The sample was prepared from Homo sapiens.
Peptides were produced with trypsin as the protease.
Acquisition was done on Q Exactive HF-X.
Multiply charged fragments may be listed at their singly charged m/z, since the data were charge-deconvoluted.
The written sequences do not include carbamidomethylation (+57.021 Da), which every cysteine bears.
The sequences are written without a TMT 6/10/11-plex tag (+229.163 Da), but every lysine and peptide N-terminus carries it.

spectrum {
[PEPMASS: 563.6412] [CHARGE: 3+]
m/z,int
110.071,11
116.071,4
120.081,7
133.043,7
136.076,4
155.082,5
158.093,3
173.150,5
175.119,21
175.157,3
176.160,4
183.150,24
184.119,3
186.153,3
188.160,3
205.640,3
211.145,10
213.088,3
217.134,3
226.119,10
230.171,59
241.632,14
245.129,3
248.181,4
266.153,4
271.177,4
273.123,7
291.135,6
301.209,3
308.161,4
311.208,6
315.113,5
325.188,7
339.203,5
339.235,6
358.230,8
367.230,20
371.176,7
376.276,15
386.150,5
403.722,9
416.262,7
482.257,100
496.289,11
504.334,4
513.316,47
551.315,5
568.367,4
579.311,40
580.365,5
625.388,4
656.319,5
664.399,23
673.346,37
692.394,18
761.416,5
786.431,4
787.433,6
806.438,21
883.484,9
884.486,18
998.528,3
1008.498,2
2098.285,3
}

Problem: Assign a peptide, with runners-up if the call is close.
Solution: HDPLNPLCPGAIR
Match confidence: almost certain, 99%
Other possibilities: none

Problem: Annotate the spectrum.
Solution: 110.071 (imm. H) | 133.043 (imm. C(cam)) | 155.082 (internal-PG) | 158.093 (y1-NH3) | 175.119 (y1) | 183.150 (internal-PL-CO) | 184.119 (b1++) | 211.145 (internal-PL) | 213.088 (internal-DP) | 226.119 (internal-PGA) | 230.171 (tag ion) | 241.632 (b2++) | 271.177 (y2-NH3) | 315.113 (internal-CPG) | 325.188 (internal-PLN) | 339.203 (internal-PGAI) | 339.235 (a1) | 367.230 (b1) | 371.176 (internal-PLC) | 386.150 (internal-CPGA) | 403.722 (b5++) | 416.262 (y4) | 482.257 (b2) | 496.289 (y5-NH3) | 513.316 (y5) | 551.315 (a3) | 579.311 (b3) | 656.319 (y6-NH3) | 664.399 (a4) | 673.346 (y6) | 692.394 (b4) | 786.431 (y7) | 806.438 (b5) | 883.484 (y8)

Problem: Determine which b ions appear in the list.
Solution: b1, b2, b3, b4 and b5.

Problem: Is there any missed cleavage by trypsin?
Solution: There are none.